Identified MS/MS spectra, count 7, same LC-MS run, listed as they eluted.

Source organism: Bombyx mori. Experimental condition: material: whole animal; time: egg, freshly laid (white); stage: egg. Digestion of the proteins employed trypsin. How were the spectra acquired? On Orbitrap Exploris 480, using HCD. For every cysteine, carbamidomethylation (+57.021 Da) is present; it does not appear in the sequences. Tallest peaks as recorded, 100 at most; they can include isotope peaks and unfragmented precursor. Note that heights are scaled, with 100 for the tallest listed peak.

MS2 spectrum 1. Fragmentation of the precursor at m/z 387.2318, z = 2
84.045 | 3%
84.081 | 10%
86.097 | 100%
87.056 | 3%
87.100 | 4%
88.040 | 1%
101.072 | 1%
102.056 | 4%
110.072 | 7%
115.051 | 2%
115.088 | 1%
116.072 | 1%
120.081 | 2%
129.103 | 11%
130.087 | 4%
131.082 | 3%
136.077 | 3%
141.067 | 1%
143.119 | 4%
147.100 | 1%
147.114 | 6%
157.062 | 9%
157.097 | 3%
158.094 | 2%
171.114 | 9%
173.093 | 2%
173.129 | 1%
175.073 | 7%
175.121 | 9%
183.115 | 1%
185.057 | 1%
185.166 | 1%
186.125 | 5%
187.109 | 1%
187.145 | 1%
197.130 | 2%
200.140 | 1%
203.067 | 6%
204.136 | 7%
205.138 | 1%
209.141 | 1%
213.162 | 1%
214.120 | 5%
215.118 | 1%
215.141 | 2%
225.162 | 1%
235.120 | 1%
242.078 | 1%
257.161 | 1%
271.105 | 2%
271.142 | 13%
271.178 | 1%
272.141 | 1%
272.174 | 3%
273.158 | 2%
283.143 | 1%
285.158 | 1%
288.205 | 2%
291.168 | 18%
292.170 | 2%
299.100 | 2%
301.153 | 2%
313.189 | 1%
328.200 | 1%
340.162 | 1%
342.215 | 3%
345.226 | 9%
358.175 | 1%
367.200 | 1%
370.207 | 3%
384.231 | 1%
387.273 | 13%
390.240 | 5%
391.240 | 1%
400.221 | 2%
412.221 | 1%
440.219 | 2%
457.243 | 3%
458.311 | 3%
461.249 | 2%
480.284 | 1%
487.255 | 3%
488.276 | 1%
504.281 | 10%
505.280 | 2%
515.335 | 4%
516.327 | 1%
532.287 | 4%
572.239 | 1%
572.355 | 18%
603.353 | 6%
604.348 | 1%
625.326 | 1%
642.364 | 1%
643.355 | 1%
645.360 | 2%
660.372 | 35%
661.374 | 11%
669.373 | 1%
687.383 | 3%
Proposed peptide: IGVNVSGK
Match confidence: near certain, 99%
Could also be: none
Monoisotopic mass: 772.4443 Da
Precursor mass error: +6.1 ppm
Bonds covered: 7 of 7
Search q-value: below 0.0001
Neutral mass: 772.449 Da
Identified fragments:
m/z 84.081: imm K-NH3
m/z 86.097: imm L/I
m/z 87.056: imm N
m/z 87.100: imm L/I 13C
m/z 129.103: y1-H2O
m/z 130.087: y1-NH3
m/z 143.119: a2
m/z 147.114: y1
m/z 157.097: int GV
m/z 171.114: b2
m/z 186.125: y2-H2O
m/z 187.109: y2-NH3
m/z 204.136: y2
m/z 205.138: y2 13C
m/z 214.120: int VN
m/z 271.142: int GVN
m/z 273.158: y3-H2O
m/z 283.143: int NVS-H2O
m/z 291.168: y3
m/z 292.170: y3 13C
m/z 301.153: int NVS
m/z 313.189: int VNV
m/z 358.175: int NVSG
m/z 367.200: b4-NH3
m/z 390.240: y4
m/z 391.240: y4 13C
m/z 400.221: int VNVS
m/z 487.255: y5-NH3
m/z 504.281: y5
m/z 505.280: y5 13C
m/z 603.353: y6
m/z 642.364: y7-H2O
m/z 660.372: y7
m/z 661.374: y7 13C

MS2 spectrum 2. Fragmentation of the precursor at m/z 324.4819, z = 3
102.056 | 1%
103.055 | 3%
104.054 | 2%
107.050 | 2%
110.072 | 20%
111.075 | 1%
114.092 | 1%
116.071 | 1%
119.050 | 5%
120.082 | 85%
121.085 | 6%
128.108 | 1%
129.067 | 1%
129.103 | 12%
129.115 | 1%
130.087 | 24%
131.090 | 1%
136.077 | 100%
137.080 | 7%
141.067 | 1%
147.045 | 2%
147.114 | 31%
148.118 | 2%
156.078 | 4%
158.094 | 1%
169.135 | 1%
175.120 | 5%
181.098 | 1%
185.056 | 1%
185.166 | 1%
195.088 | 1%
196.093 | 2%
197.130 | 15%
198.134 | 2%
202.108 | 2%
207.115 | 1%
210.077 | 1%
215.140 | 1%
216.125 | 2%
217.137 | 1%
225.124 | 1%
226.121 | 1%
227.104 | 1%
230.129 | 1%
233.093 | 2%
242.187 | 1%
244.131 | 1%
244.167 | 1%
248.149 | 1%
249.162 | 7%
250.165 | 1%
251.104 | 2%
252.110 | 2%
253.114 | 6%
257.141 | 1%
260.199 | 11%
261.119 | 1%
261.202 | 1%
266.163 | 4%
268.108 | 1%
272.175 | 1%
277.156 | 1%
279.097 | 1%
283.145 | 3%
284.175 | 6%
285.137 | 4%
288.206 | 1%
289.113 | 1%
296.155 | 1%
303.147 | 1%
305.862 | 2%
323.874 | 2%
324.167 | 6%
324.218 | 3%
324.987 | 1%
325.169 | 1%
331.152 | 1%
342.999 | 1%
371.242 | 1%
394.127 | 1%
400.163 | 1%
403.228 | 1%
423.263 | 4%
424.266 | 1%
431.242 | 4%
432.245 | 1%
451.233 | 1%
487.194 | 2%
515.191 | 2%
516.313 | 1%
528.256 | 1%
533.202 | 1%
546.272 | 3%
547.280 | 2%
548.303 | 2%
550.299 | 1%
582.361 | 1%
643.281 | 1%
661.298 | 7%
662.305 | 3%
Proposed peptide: FYDDFHK
Match confidence: near certain, 99%
Could also be: none
Monoisotopic mass: 970.4185 Da
Precursor mass error: +5.5 ppm
Bonds covered: 5 of 6
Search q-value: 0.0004
Neutral mass: 970.424 Da
Identified fragments:
m/z 110.072: imm H
m/z 111.075: imm H 13C
m/z 120.082: imm F
m/z 121.085: imm F 13C
m/z 129.103: y1-H2O
m/z 130.087: y1-NH3
m/z 131.090: y1-NH3 13C
m/z 136.077: imm Y
m/z 137.080: imm Y 13C
m/z 147.114: y1
m/z 148.118: y1 13C
m/z 216.125: y3++
m/z 251.104: int YD-CO
m/z 257.141: int FH-CO
m/z 266.163: y2-H2O
m/z 279.097: int YD
m/z 283.145: a2
m/z 284.175: y2
m/z 285.137: int FH
m/z 331.152: y5++
m/z 394.127: int YDD
m/z 400.163: int DFH
m/z 431.242: y3
m/z 432.245: y3 13C
m/z 515.191: int DDFH
m/z 528.256: y4-H2O
m/z 546.272: y4
m/z 643.281: y5-H2O
m/z 661.298: y5
m/z 662.305: y5 13C

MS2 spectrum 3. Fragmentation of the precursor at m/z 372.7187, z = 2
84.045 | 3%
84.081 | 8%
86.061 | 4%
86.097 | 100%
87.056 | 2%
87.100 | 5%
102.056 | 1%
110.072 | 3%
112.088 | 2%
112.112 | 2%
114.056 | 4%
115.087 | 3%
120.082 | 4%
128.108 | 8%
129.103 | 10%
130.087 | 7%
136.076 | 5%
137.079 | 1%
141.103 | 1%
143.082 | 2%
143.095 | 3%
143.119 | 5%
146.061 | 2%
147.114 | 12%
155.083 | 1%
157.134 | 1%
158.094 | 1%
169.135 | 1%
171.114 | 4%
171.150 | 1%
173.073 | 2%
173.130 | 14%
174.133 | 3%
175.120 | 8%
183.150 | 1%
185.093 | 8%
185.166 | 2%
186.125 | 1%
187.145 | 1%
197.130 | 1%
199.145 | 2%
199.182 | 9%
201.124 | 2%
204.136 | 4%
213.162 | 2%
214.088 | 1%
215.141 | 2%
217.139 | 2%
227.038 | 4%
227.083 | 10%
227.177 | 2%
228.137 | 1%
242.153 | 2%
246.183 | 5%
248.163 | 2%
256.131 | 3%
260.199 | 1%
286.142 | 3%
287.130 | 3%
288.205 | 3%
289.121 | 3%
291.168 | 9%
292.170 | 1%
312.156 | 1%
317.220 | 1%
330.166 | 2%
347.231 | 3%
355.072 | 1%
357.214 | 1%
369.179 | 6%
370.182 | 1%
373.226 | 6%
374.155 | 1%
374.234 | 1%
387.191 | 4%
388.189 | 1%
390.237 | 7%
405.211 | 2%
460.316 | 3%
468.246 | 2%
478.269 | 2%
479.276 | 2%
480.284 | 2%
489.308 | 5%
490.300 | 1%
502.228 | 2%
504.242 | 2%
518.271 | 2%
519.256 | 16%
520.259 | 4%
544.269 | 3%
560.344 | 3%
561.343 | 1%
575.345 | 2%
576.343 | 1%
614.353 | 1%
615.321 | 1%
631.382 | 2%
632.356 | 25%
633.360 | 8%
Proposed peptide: (ac)-AAAVVSGK
Match confidence: near certain, 99%
Could also be: none
Monoisotopic mass: 743.4178 Da
Precursor mass error: +6.8 ppm
Bonds covered: 7 of 7
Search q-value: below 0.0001
Neutral mass: 743.423 Da
Identified fragments:
m/z 84.081: imm K-NH3
m/z 86.061: a1
m/z 114.056: b1
m/z 129.103: y1-H2O
m/z 130.087: y1-NH3
m/z 147.114: y1
m/z 185.093: b2
m/z 186.125: y2-H2O
m/z 204.136: y2
m/z 228.137: a3
m/z 256.131: b3
m/z 291.168: y3
m/z 292.170: y3 13C
m/z 390.237: y4
m/z 489.308: y5
m/z 560.344: y6
m/z 561.343: y6 13C
m/z 614.353: y7-NH3
m/z 631.382: y7

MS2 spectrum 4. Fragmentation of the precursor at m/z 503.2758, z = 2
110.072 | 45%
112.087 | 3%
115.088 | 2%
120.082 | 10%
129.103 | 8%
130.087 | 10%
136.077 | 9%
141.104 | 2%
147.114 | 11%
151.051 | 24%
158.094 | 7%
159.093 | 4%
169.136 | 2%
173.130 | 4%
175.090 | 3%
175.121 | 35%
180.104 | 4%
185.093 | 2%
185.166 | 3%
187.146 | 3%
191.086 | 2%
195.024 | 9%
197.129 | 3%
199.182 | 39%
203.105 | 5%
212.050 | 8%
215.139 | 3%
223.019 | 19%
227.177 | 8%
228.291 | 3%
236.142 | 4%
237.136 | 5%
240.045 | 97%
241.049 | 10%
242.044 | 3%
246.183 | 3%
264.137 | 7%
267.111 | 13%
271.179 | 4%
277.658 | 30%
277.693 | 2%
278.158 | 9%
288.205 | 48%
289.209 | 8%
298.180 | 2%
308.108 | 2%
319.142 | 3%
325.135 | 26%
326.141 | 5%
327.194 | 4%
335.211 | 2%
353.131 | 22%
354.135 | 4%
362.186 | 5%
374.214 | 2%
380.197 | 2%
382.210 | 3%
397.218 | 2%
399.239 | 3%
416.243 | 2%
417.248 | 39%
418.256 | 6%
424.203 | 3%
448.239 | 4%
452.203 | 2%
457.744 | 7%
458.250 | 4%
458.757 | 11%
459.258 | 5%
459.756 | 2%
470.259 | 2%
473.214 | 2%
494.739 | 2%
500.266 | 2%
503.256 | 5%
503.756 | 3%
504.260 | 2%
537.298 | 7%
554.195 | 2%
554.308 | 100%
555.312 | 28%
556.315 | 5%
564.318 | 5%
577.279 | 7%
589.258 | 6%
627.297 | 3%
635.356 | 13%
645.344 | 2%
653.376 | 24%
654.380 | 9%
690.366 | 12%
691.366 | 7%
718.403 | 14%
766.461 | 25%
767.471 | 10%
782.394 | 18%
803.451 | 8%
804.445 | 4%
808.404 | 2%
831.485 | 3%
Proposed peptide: TTIIECLR
Match confidence: very likely, 90%
Could also be: none
Monoisotopic mass: 1004.5325 Da
Precursor mass error: +4.6 ppm
Bonds covered: 6 of 7
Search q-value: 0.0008
Neutral mass: 1004.537 Da
Identified fragments:
m/z 112.087: imm R-NH3
m/z 158.094: y1-NH3
m/z 175.121: y1
m/z 185.093: b2-H2O
m/z 203.105: b2
m/z 271.179: y2-NH3
m/z 288.205: y2
m/z 289.209: y2 13C
m/z 298.180: b3-H2O
m/z 448.239: y3
m/z 577.279: y4
m/z 690.366: y5
m/z 691.366: y5 13C
m/z 803.451: y6

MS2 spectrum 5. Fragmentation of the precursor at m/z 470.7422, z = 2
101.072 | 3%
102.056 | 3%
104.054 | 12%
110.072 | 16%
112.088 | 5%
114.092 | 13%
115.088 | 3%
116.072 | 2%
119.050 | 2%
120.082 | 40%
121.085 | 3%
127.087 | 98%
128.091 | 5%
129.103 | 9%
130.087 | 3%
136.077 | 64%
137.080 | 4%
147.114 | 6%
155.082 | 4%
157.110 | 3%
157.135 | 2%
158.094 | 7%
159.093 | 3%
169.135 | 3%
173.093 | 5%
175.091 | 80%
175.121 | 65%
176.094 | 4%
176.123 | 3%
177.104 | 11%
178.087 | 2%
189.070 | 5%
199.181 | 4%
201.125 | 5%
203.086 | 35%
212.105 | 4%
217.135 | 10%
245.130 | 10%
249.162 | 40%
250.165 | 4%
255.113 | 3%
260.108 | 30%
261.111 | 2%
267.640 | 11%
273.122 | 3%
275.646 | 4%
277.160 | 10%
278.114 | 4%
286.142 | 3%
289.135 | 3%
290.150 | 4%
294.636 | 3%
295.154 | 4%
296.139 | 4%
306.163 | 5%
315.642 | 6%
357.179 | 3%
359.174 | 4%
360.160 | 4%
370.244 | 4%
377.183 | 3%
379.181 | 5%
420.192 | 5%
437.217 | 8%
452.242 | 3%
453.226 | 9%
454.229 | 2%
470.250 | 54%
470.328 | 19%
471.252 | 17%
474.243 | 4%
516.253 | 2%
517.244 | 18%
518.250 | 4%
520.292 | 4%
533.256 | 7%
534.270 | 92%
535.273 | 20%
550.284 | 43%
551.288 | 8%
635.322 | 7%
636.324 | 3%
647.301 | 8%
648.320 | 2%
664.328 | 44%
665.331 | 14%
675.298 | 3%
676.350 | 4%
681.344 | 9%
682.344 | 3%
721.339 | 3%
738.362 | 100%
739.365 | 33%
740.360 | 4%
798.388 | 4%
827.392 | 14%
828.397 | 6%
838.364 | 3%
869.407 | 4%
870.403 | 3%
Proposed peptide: LYNPFMR
Match confidence: near certain, 99%
Could also be: none
Monoisotopic mass: 939.4637 Da
Precursor mass error: +6.6 ppm
Bonds covered: 6 of 6
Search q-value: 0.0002
Neutral mass: 939.470 Da
Identified fragments:
m/z 104.054: imm M
m/z 112.088: imm R-NH3
m/z 120.082: imm F
m/z 121.085: imm F 13C
m/z 136.077: imm Y
m/z 137.080: imm Y 13C
m/z 157.110: y1-H2O
m/z 158.094: y1-NH3
m/z 175.121: y1
m/z 176.123: y1 13C
m/z 249.162: a2
m/z 250.165: a2 13C
m/z 275.646: y4++
m/z 289.135: y2-NH3
m/z 306.163: y2
m/z 359.174: int NPF
m/z 453.226: y3
m/z 454.229: y3 13C
m/z 533.256: y4-NH3
m/z 550.284: y4
m/z 551.288: y4 13C
m/z 635.322: b5
m/z 636.324: b5 13C
m/z 647.301: y5-NH3
m/z 664.328: y5
m/z 665.331: y5 13C
m/z 827.392: y6
m/z 828.397: y6 13C

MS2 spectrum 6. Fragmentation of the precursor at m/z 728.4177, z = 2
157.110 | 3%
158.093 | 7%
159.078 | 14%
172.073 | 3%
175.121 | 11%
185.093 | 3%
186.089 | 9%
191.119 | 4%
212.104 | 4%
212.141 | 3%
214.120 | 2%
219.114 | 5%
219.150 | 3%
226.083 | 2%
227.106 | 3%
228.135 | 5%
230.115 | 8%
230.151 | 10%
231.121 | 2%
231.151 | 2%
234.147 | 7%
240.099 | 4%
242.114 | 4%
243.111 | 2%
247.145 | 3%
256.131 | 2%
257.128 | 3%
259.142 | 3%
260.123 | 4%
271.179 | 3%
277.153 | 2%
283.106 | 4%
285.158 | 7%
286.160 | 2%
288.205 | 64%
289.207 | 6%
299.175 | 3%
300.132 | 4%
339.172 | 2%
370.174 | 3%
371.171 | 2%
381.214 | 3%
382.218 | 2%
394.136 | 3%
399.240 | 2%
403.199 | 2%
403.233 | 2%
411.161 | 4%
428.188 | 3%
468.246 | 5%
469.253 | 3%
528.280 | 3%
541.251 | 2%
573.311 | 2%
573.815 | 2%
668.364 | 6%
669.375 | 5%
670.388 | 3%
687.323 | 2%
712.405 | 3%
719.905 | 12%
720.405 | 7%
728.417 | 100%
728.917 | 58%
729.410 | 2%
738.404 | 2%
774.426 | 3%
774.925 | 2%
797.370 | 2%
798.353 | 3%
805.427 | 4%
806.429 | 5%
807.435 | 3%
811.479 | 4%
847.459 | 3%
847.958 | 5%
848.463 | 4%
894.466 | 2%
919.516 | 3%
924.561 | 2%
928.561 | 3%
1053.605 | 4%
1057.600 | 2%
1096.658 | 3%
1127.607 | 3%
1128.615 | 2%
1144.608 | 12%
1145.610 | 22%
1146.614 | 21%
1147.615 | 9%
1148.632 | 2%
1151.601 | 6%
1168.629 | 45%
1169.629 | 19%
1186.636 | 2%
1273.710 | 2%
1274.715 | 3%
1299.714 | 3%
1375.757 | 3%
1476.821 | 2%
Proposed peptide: RLEEALVLEDLR
Match confidence: near certain, 99%
Could also be: none
Monoisotopic mass: 1454.8093 Da
Precursor mass error: +7.9 ppm
Bonds covered: 10 of 11
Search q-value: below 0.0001
Neutral mass: 1454.821 Da
Identified fragments:
m/z 157.110: y1-H2O
m/z 158.093: y1-NH3
m/z 175.121: y1
m/z 271.179: y2-NH3
m/z 288.205: y2
m/z 289.207: y2 13C
m/z 399.240: b3
m/z 403.233: y3
m/z 528.280: b4
m/z 712.405: b6
m/z 719.905: parent-NH3++
m/z 720.405: parent-NH3++ 13C
m/z 728.417: parent++
m/z 728.917: parent++ 13C
m/z 811.479: b7
m/z 924.561: b8
m/z 928.561: y8
m/z 1053.605: b9
m/z 1057.600: y9
m/z 1151.601: b10-NH3
m/z 1168.629: b10
m/z 1169.629: b10 13C
m/z 1186.636: y10
m/z 1299.714: y11
Probably co-isolated: SATQGNQQINAVFATTKPEIHSLSFSK (4+, m/z 726.88): b2 159.078, y2 234.147, y3 381.214, y4 468.246, y6 668.364, y7 805.427, y10 1144.608

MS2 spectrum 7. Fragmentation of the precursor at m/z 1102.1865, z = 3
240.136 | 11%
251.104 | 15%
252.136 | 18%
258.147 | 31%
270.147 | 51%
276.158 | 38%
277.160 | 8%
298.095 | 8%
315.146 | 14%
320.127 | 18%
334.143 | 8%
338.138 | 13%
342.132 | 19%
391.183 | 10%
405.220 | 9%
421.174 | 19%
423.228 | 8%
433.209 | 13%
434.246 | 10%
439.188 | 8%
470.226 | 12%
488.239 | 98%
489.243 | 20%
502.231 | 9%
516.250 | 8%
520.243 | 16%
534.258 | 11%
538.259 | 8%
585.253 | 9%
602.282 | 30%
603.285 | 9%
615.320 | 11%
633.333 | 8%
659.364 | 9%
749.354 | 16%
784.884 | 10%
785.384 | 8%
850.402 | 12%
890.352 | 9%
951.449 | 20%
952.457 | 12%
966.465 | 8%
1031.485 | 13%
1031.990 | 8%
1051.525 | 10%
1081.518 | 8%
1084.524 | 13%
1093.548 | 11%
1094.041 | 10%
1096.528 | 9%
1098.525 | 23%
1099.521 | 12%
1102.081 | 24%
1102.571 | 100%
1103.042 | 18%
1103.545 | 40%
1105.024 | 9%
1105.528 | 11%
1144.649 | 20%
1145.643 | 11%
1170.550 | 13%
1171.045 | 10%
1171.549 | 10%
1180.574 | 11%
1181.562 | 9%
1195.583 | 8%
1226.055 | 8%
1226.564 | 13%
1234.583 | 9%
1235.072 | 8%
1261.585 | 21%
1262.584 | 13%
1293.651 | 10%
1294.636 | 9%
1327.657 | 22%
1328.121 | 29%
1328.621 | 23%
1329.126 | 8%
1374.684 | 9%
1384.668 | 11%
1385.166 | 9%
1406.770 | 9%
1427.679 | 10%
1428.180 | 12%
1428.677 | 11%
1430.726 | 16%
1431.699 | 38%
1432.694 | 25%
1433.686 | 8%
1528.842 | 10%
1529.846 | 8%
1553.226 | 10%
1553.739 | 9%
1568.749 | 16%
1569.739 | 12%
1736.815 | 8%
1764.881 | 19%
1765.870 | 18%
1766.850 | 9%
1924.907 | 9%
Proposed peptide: VTSYSIWQMFHCPVHGLYFTTFNPDEK
Match confidence: near certain, 99%
Could also be: none
Monoisotopic mass: 3303.5158 Da
Precursor mass error: +6.6 ppm
Bonds covered: 20 of 26
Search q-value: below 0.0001
Neutral mass: 3303.538 Da
Identified fragments:
m/z 251.104: int SY
m/z 258.147: y2-H2O
m/z 270.147: b3-H2O
m/z 276.158: y2
m/z 277.160: int LY
m/z 320.127: int SYS-H2O
m/z 338.138: int SYS
m/z 342.132: int PDE
m/z 391.183: y3
m/z 433.209: b4-H2O
m/z 439.188: int TSYS
m/z 470.226: y4-H2O
m/z 488.239: y4
m/z 489.243: y4 13C
m/z 520.243: b5-H2O
m/z 538.259: b5
m/z 585.253: y5-NH3
m/z 602.282: y5
m/z 603.285: y5 13C
m/z 633.333: b6-H2O
m/z 749.354: y6
m/z 784.884: y13++
m/z 785.384: y13++ 13C
m/z 850.402: y7
m/z 951.449: y8
m/z 952.457: y8 13C
m/z 1031.485: y17++
m/z 1031.990: y17++ 13C
m/z 1096.528: b9
m/z 1098.525: y9
m/z 1099.521: y9 13C
m/z 1105.024: y18++
m/z 1105.528: y18++ 13C
m/z 1170.550: y19++
m/z 1171.045: y19++ 13C
m/z 1171.549: y19++ 13C2
m/z 1234.583: y20++
m/z 1261.585: y10
m/z 1262.584: y10 13C
m/z 1374.684: y11
m/z 1427.679: y23++
m/z 1428.180: y23++ 13C
m/z 1428.677: y23++ 13C2
m/z 1431.699: y12
m/z 1432.694: y12 13C
m/z 1433.686: y12 13C2
m/z 1568.749: y13
m/z 1736.815: b14
m/z 1764.881: y15
m/z 1924.907: y16